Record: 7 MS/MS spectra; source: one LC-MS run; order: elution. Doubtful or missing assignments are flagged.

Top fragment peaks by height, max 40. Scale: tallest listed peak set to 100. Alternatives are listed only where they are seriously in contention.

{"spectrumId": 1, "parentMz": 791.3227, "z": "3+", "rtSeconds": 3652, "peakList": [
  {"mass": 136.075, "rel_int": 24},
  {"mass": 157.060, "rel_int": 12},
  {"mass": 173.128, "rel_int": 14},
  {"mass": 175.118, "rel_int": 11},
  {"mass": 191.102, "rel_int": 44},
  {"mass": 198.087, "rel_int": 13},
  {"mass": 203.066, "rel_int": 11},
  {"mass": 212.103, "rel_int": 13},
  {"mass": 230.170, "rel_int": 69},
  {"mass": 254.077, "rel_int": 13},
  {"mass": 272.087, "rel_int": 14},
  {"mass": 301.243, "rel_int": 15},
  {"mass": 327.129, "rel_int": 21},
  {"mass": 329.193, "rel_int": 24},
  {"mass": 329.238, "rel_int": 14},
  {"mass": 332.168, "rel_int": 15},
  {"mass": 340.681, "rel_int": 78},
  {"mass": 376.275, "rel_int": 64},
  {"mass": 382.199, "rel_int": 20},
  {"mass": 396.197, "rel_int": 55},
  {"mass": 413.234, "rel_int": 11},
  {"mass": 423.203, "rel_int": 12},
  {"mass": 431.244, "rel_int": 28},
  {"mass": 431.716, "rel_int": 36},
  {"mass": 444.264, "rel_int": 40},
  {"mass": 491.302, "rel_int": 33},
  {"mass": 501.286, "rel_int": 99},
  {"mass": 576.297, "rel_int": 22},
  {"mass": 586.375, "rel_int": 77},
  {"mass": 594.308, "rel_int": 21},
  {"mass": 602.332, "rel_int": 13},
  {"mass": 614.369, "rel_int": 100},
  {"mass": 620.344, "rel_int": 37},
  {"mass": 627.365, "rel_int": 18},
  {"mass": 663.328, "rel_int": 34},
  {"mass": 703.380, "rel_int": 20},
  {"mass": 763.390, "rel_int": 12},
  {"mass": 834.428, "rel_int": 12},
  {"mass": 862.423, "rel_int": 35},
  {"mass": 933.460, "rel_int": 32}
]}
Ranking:
1) (+229.16)-VDGIPNDS(+79.97)SDS(+79.97)EM(+15.99)EDK(+229.16)	0.40
2) (+229.16)-VDGIPNDS(+79.97)S(+79.97)DSEM(+15.99)EDK(+229.16)	0.35
3) (+229.16)-VDGIPNDSS(+79.97)DS(+79.97)EM(+15.99)EDK(+229.16)	0.15
These differ only in where the modification sits.
Identified fragments under the best match: b4 614.37; b3 501.29; a4 586.38; cleaved tag 230.17; y1 376.28; b2 444.26; y3 620.34; y2 491.30; internal-PND 327.13; y4-CH4SO 703.38; a1 301.24; b1 329.24; y3-H2O 602.33

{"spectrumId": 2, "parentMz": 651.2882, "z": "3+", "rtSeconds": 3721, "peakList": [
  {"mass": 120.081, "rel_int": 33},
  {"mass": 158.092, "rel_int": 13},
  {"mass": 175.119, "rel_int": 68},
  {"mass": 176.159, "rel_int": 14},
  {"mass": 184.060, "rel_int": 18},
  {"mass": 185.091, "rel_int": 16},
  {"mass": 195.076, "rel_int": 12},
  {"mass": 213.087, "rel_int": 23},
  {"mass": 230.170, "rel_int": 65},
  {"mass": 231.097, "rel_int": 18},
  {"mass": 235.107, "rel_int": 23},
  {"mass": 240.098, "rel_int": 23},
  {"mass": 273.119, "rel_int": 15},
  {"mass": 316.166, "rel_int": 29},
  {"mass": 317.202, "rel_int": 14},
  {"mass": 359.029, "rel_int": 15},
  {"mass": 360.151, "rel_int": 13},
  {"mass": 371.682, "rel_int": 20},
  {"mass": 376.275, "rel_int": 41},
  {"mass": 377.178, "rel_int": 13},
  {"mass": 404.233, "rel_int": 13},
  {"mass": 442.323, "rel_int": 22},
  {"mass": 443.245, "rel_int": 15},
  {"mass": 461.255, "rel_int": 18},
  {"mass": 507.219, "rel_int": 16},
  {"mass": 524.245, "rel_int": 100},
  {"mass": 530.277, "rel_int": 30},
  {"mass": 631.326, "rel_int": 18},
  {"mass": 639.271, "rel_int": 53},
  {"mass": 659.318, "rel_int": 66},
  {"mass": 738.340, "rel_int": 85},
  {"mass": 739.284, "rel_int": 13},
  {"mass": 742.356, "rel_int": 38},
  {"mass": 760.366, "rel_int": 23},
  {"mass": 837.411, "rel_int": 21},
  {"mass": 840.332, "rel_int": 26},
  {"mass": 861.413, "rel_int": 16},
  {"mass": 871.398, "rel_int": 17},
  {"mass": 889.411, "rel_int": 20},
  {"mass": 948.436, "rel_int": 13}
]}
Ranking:
1) (+229.16)-SSGS(+79.97)ETEQVVDFSDR	0.95
Identified fragments: y4 524.25; y6 738.34; y1 175.12; b5-H3PO4 659.32; cleaved tag 230.17; y5 639.27; Imm-F 120.08; b4-H3PO4 530.28; b6-H2O 840.33; internal-ET-H2O 213.09; b6-H3PO4 760.37; internal-FS 235.11; y7 837.41; b7-H3PO4 889.41; internal-ET 231.10; b3 461.26; y4-NH3 507.22; y2-NH3 273.12; b3-H2O 443.25; b1 317.20; b5-H2O 739.28; b2 404.23; y3 377.18; y1-NH3 158.09; y8-NH3 948.44; y3-NH3 360.15

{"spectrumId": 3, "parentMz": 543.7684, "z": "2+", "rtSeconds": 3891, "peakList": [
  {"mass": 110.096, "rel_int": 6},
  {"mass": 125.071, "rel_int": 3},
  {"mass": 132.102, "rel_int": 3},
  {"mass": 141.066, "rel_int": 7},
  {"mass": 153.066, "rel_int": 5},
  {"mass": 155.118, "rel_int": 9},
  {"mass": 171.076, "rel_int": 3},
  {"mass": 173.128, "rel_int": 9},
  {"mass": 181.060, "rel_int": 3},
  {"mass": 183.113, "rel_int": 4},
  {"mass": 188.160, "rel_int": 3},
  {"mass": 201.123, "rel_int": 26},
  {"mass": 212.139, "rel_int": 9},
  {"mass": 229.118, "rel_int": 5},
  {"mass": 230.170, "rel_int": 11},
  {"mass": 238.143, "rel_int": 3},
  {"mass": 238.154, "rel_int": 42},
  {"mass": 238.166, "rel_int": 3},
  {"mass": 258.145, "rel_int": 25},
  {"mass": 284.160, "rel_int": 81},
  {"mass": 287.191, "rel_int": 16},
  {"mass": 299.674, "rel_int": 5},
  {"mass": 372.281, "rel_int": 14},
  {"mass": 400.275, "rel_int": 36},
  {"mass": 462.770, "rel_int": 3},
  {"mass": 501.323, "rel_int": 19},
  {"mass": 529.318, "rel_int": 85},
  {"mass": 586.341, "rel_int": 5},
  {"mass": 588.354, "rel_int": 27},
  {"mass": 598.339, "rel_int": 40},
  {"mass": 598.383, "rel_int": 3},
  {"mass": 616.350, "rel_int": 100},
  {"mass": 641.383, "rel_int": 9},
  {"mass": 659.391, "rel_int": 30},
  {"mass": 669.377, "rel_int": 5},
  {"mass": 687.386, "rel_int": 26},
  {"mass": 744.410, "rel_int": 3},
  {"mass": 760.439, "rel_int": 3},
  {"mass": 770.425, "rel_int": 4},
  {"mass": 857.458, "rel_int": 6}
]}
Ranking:
1) (+229.16)-GLESATS(+79.97)L	0.80
2) (+229.16)-GLESAT(+79.97)SL	0.15
These differ only in where the modification sits.
Identified fragments under the best match: b4 616.35; b3 529.32; b4-H2O 598.34; b2 400.28; a5 659.39; a4 588.35; b5 687.39; y2-H3PO4 201.12; a3 501.32; b1 287.19; a2 372.28; cleaved tag 230.17; b7-H3PO4 857.46; b5-H2O 669.38; b6-H2O 770.43; y1 132.10

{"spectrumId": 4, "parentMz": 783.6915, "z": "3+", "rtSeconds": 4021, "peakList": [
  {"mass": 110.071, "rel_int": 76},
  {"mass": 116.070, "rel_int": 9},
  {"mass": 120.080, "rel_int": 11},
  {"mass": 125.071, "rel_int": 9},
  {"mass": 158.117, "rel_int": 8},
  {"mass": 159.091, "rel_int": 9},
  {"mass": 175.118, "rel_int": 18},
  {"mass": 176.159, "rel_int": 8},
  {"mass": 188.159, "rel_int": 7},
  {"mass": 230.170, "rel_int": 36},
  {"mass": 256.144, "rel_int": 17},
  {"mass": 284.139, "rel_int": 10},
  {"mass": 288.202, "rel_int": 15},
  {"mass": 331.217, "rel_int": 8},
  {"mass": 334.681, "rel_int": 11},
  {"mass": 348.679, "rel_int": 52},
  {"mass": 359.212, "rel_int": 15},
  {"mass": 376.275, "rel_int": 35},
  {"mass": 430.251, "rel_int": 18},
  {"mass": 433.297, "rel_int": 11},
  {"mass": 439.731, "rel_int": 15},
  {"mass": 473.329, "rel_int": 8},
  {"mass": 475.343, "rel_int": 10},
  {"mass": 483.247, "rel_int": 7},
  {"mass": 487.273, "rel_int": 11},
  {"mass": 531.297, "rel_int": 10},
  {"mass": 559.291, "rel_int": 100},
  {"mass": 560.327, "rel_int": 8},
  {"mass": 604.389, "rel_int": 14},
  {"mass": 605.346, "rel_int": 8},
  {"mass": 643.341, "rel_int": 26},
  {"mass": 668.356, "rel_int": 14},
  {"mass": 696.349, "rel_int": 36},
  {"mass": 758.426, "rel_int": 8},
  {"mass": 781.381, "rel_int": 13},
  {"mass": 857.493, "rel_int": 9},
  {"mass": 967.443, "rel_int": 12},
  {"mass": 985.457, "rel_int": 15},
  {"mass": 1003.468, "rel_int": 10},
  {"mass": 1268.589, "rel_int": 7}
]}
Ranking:
1) (+229.16)-EAEHLS(+79.97)SPWGESSPEELR	0.70
2) (+229.16)-EAEHLSS(+79.97)PWGESSPEELR	0.20
3) (+229.16)-EAEHLSSPWGESS(+79.97)PEELR	0.05
These differ only in where the modification sits.
Identified fragments under the best match: b3 559.29; Imm-H 110.07; b4++ 348.68; b4 696.35; cleaved tag 230.17; y5 643.34; b2 430.25; y1 175.12; internal-PW-CO 256.14; y9-H2O 985.46; b1 359.21; y2 288.20; b6-H3PO4++ 439.73; a4 668.36; internal-PW 284.14; a3 531.30; y9 1003.47; Imm-W 159.09; a1 331.22; b7-H3PO4++ 483.25; y11-H2O 1268.59

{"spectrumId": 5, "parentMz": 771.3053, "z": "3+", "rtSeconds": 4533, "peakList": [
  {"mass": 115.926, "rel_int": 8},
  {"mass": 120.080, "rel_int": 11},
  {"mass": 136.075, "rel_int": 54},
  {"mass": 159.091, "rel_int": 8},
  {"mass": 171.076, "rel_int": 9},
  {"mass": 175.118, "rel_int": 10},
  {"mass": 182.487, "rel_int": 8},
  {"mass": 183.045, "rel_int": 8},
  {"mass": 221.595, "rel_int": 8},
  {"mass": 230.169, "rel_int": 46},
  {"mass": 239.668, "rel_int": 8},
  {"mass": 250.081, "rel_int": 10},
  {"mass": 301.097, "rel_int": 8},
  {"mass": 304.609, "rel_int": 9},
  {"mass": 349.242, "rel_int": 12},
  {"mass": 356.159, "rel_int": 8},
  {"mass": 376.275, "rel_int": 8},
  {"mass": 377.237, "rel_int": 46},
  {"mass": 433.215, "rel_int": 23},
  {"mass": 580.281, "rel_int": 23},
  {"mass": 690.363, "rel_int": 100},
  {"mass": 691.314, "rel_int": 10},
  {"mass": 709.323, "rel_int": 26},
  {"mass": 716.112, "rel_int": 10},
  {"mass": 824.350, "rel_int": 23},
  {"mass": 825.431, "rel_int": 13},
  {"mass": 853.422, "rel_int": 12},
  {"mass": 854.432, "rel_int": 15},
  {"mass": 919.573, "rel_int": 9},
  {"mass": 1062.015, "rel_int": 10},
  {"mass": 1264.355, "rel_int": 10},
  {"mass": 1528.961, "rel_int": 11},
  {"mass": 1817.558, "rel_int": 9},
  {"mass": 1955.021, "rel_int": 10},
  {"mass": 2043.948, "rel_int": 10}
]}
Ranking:
1) (+229.16)-FPTDYAS(+79.97)TS(+79.97)EDEFGSNR	0.45
2) (+229.16)-FPTDYAS(+79.97)T(+79.97)SEDEFGSNR	0.30
3) (+229.16)-FPTDYAST(+79.97)S(+79.97)EDEFGSNR	0.25
These differ only in where the modification sits.
Identified fragments under the best match: b4 690.36; Imm-Y 136.08; b1 377.24; cleaved tag 230.17; y6 709.32; y4 433.22; y7 824.35; y5 580.28; a5 825.43; b5 853.42; a1 349.24; Imm-F 120.08; y6-H2O 691.31; y1 175.12

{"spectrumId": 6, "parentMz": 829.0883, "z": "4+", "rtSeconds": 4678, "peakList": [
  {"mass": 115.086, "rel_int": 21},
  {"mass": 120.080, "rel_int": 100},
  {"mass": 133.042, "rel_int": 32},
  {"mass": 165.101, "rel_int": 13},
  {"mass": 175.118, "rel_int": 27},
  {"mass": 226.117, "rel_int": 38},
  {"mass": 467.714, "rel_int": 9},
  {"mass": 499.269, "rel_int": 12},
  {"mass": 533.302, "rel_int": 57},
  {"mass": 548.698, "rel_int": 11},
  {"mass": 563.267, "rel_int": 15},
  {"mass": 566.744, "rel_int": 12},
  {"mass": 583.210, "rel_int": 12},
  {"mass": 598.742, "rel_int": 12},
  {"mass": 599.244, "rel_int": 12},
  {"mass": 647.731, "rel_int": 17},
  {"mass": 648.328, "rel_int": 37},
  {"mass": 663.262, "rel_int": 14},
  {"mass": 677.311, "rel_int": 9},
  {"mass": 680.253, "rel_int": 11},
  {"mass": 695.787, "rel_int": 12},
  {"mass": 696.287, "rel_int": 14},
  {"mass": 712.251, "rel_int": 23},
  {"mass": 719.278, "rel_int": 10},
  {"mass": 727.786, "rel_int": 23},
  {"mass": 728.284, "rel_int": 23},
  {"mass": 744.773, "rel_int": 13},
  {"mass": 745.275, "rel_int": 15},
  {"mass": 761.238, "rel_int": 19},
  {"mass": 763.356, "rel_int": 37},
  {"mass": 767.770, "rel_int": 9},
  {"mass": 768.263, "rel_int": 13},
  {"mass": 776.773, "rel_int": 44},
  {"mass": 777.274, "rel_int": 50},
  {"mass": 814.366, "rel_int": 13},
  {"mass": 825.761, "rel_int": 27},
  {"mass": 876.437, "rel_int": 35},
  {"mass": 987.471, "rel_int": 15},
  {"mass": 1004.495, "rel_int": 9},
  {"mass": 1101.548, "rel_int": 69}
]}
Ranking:
1) (+229.16)-AM(+15.99)DNHS(+79.97)DS(+79.97)EEELAAFC(+57.02)PQLDDSTVAR	0.99
Identified fragments: Imm-F 120.08; y10 1101.55; y5 533.30; b11-H3PO4++ iso1 777.27; b11-H3PO4++ 776.77; internal-PQ 226.12; y7 763.36; y6 648.33; y8 876.44; Imm-C(cam) 133.04; y1 175.12; b11++ 825.76; b10-H3PO4++ 712.25; b10++ 761.24; b9-H3PO4++ 647.73; b3 563.27; y9-NH3 987.47; b5 814.37; b3-CH4SO 499.27; b8-H3PO4++ 583.21; b7++ 548.70; b4 677.31; y9 1004.50

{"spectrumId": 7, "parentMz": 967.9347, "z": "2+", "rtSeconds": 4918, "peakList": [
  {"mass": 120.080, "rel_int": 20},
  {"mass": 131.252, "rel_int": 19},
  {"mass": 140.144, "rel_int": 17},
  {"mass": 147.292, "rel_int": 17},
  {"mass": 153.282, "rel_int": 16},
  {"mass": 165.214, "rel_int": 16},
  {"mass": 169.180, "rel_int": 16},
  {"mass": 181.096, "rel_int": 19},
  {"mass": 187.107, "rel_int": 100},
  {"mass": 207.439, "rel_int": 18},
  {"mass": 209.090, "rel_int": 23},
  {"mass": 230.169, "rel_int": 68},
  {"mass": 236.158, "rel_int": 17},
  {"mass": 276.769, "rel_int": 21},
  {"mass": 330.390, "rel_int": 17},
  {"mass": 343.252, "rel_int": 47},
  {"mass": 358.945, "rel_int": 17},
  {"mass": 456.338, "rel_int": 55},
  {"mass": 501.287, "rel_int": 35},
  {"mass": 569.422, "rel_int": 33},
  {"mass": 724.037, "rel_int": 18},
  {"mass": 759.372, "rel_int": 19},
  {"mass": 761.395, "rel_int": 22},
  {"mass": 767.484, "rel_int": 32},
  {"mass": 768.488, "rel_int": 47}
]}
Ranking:
1) (+229.16)-LIIES(+79.97)PSNTSS(+79.97)TEPA	0.25
2) (+229.16)-LIIES(+79.97)PSNTS(+79.97)STEPA	0.20
3) (+229.16)-LIIES(+79.97)PSNT(+79.97)SSTEPA	0.15
4) (+229.16)-LIIES(+79.97)PS(+79.97)NTSSTEPA	0.10
These differ only in where the modification sits.
Identified fragments under the best match: y2 187.11; cleaved tag 230.17; b2 456.34; b1 343.25; b3 569.42; b5-H3PO4 767.48

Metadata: The biological source of the sample is Homo sapiens. Proteins were proteolysed with trypsin. Data were collected on Q Exactive.